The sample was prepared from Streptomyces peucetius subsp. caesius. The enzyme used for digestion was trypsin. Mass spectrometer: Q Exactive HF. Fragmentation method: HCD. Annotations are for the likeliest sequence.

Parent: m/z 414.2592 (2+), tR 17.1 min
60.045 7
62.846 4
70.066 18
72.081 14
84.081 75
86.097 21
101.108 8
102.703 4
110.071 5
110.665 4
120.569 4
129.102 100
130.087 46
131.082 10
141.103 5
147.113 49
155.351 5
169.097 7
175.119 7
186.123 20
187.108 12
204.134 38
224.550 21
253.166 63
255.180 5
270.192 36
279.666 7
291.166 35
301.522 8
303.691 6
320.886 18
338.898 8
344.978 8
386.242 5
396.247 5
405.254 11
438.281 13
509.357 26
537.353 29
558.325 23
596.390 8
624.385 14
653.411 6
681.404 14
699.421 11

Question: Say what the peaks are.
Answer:
- y1 +K, 147.113
- y2 +G, 204.134
- y3 +S, 291.166
- y6 +PAV, 558.325
- y6 2+, 279.666
- b2 +LR, 270.192
- b4 +PA, 438.281
- b5 +V, 537.353
- b6 +S, 624.385
- b7 +G, 681.404
- y1-H2O, 129.102
- y1-NH3, 130.087
- y2-H2O, 186.123
- y2-NH3, 187.108
- b2-NH3, 253.166
- b6-H2O 2+, 303.691
- a5, 509.357
- a6, 596.390
- a7, 653.411
- parent-H2O 2+, 405.254
- internal PA-CO, 141.103
- internal PA, 169.097
- immonium S, 60.045
- immonium P, 70.066
- immonium V, 72.081
- immonium K-NH3, 84.081
- immonium L/I, 86.097
- immonium K, 101.108

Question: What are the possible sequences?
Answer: LRPAVSGK
Confidence: confident
Also possible: none in contention